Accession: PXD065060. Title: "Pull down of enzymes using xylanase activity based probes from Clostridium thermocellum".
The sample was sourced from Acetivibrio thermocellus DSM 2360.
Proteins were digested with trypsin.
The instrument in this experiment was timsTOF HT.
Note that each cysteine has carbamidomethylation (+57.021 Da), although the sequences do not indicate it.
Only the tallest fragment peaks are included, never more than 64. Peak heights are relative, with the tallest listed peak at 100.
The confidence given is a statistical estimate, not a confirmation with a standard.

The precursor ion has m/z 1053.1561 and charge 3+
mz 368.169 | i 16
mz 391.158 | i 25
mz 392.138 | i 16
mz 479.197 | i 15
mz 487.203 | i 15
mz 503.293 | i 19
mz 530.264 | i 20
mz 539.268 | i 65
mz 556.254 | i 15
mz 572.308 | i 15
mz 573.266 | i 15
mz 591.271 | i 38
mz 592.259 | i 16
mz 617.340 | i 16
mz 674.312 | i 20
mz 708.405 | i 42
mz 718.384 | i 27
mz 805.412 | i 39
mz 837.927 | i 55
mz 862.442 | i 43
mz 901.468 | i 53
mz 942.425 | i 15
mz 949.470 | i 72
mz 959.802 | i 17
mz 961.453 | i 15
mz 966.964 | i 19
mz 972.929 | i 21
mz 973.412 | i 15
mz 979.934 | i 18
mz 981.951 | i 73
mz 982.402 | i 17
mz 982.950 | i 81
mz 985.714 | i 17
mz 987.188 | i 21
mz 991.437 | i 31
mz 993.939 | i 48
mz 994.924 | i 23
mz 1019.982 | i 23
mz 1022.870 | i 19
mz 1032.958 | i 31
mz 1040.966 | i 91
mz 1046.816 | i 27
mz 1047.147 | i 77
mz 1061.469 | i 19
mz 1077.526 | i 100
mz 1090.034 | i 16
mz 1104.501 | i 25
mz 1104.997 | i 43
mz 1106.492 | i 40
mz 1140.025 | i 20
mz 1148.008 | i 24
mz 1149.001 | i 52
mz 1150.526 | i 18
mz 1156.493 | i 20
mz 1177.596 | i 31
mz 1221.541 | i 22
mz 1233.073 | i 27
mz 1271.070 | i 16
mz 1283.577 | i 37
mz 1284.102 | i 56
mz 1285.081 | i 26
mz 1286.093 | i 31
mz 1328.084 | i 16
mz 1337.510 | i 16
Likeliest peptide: EFNSITCENEMKPDATLVQSGSTNTNIR at M+1
How sure: 80%
Not ruled out: EFNSITCEN(deam)EMKPDATLVQSGSTNTNIR (5%); another sequence or form (15%)
From protein: Beta-xylanase (Cthe_0912, A3DDW7) | Location: 226-253 | Organism: Acetivibrio thermocellus | Observed mass: 3156.446 Da (M+1 peak)
Peak labels (top candidate): y4 = 503.293 | y5 = 617.340 | y6 = 718.384 | y7 = 805.412 | y8 = 862.442 | y9 = 949.470 | y10 = 1077.526 | y10^2 = 539.268 | y17^2 = 901.468 | y22^2 = 1233.073 | y23^2 = 1283.577 | b3 = 391.158 | b5 = 591.271 | b19^2 = 1104.501 | b20^2 = 1148.008 | y10-H2O^2 = 530.264 | b5-H2O = 573.266 | b6-H2O = 674.312 | b11-H2O = 1337.510 | b17-H2O^2 = 981.951 | parent-H2O^3 = 1046.816 | parent-NH3^3 = 1047.147 | b19^2 isotope = 1104.997